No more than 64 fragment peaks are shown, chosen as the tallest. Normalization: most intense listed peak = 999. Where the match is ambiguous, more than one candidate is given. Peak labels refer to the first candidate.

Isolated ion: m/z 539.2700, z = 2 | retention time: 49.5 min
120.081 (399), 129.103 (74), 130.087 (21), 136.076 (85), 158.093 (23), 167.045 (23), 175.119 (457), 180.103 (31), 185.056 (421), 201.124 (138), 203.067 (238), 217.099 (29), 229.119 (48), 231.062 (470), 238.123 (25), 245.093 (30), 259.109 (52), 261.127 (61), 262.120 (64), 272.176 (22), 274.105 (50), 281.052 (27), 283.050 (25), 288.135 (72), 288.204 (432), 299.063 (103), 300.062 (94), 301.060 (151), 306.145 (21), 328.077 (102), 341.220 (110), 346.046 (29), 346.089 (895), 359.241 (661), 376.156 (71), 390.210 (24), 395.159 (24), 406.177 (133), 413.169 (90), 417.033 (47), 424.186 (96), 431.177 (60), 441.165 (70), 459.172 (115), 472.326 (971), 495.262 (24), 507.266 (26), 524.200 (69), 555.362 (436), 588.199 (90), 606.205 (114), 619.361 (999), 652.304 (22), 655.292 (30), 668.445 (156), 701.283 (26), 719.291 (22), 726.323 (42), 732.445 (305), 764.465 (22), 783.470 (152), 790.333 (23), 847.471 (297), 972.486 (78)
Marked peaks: {"y1-17": 158.093, "y1": 175.119, "DL-28 internal": 201.124, "a2": 203.067, "DL internal": 229.119, "b2": 231.062, "LM(+15.99) internal": 261.127, "y2": 288.204, "b3-18": 328.077, "b3": 346.089, "y3": 359.241, "DLM(+15.99) internal": 376.156, "a4": 431.177, "b4-18": 441.165, "b4": 459.172, "y4": 472.326, "precursor-64^2": 507.266, "y5-64": 555.362, "b5-18": 588.199, "b5": 606.205, "y5": 619.361, "b6-64": 655.292, "y6-64": 668.445, "b6-18": 701.283, "b6": 719.291, "y6": 732.445, "y7-64": 783.470, "b7": 790.333, "y7": 847.471}
Suggested sequence: DDDLM(+15.99)LALR - 0.99
PTMs: oxidation on M5; Calculated monoisotopic mass: 1076.5172 Da; Share of listed intensity explained: 74%; From protein: DNA-dependent metalloprotease SPRTN (SPRTN, Q9H040); Position in protein: 2-10; Organism: Homo sapiens

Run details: Sample organism: Homo sapiens. Digestion protease: trypsin. Fragmentation mode: HCD.